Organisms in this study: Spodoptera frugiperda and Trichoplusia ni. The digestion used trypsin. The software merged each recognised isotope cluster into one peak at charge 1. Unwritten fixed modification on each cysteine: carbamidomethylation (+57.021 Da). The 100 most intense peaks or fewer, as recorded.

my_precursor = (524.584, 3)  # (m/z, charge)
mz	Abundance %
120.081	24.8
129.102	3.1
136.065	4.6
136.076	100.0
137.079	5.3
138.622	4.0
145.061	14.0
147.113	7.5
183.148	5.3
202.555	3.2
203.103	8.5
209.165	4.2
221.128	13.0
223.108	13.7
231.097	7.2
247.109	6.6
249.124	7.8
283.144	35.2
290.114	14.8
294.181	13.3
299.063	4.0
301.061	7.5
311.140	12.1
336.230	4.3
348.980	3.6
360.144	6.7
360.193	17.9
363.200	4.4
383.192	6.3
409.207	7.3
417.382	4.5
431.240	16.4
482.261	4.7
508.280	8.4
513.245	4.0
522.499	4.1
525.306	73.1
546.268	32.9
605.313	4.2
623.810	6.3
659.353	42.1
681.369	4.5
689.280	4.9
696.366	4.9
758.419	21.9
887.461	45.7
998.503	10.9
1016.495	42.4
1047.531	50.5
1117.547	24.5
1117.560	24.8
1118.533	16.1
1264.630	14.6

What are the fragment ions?
147.113 (y1+); 294.181 (y2+); 431.240 (y3+); 546.268 (y4+); 659.353 (y5+); 758.419 (y6+); 887.461 (y7+); 1016.495 (y8+); 1117.547 (y9+); 1264.630 (y10+); 145.061 (b2+); 129.102 (y1-H2O+); 998.503 (y8-H2O+); 623.810 (y10-H2O++); 290.114 (b3-H2O+); 203.103 (int(TE-CO)); 221.128 (int(FT-CO)); 231.097 (int(TE)); 249.124 (int(FT)); 283.144 (int(YF-CO)); 311.140 (int(YF)); 513.245 (int(IDHF)); 120.081 (immonium F); 136.076 (immonium Y); 137.079 (immonium Y isotope)

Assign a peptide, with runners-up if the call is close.
GSYFTEEVIDHFK
Posterior probability: 99%

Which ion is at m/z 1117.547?
m/z 1117.547, ion y9+, the last 9 residues (TEEVIDHFK), charge 1+.

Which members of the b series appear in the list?
b2.